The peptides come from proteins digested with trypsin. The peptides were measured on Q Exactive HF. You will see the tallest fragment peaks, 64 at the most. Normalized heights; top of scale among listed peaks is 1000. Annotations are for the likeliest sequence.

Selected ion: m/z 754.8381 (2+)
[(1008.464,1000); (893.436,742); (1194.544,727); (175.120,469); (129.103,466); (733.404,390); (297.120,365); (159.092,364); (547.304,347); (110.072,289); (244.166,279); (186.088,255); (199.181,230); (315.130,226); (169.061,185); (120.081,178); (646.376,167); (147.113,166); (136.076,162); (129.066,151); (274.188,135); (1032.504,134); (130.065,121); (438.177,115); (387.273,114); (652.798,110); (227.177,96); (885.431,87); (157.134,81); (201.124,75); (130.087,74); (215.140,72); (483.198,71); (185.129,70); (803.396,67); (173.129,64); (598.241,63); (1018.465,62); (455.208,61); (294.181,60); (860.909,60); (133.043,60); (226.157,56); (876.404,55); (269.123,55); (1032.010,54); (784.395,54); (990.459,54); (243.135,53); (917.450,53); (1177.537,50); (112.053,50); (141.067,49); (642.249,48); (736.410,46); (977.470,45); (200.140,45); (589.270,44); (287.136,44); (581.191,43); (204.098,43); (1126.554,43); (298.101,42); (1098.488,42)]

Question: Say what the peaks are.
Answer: {"133.043": "C(cam) immonium", "159.092": "W immonium", "169.061": "b2-H2O", "175.120": "y1", "186.088": "internal GQ", "274.188": "y2", "287.136": "a3", "297.120": "b3-H2O", "298.101": "b3-NH3", "315.130": "b3", "387.273": "y3", "483.198": "b4-H2O", "547.304": "y4", "646.376": "y5", "652.798": "y10-H2O 2+", "733.404": "y6", "876.404": "y7-NH3", "893.436": "y7", "990.459": "y8-H2O", "1008.464": "y8", "1194.544": "y9"}

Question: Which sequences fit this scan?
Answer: EGQWDC[+57.0215]SVC[+57.0215]LVR
Reliability: confident

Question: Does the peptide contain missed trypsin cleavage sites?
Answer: No.